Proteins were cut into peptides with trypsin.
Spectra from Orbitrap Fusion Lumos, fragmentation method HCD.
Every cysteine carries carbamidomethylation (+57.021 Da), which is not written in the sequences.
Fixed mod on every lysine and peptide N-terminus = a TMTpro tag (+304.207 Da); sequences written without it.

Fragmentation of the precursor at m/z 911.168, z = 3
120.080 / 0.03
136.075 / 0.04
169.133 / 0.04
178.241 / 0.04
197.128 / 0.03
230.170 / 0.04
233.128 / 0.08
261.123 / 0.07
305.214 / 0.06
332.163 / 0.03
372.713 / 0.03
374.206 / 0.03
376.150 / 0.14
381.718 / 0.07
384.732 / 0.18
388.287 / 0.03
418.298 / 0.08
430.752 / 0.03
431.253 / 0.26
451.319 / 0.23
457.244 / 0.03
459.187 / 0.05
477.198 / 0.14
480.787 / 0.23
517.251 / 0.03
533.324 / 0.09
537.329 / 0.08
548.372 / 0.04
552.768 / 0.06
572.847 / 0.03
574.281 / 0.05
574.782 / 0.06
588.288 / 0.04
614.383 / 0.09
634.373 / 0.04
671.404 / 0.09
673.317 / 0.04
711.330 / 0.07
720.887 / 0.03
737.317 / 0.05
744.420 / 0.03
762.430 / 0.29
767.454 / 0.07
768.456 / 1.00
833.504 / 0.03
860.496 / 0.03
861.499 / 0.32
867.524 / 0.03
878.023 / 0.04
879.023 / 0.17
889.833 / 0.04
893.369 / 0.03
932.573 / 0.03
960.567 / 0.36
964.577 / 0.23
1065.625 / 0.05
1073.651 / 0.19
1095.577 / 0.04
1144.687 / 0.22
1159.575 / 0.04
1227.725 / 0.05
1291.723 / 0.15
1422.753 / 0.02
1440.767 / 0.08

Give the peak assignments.
* 451.319 = y1
* 614.383 = y2
* 671.404 = y3
* 768.456 = y4
* 384.732 = y4²⁺
* 867.524 = y5
* 964.577 = y6
* 1065.625 = y7
* 1440.767 = y10
* 720.887 = y10²⁺
* 418.298 = b1
* 533.324 = b2
* 634.373 = b3
* 762.430 = b4
* 861.499 = b5
* 960.567 = b6
* 1073.651 = b7
* 1144.687 = b8
* 1291.723 = b9
* 1422.753 = y10-H2O
* 744.420 = b4-H2O
* 1227.725 = b9-CH4SO
* 833.504 = a5
* 932.573 = a6
* 889.833 = p-CH4SO³⁺
* 169.133 = PV-CO internal
* 197.128 = PV internal
* 233.128 = PY-CO internal
* 261.123 = PY internal
* 332.163 = LAM[+15.9949] internal
* 376.150 = PYD internal
* 477.198 = PYDT internal
* 673.317 = PYDTPV internal
* 136.075 = imm(Y)
* 305.214 = intact tag

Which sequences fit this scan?
LDTQVVLAM[+15.9949]PYDTPVPGYK
P(correct): 0.99

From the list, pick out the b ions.
b1, b2, b3, b4, b5, b6, b7, b8 and b9.

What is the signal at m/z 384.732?
The m/z 384.732 peak is y4²⁺, meaning the last 4 residues (PGYK), charge 2+.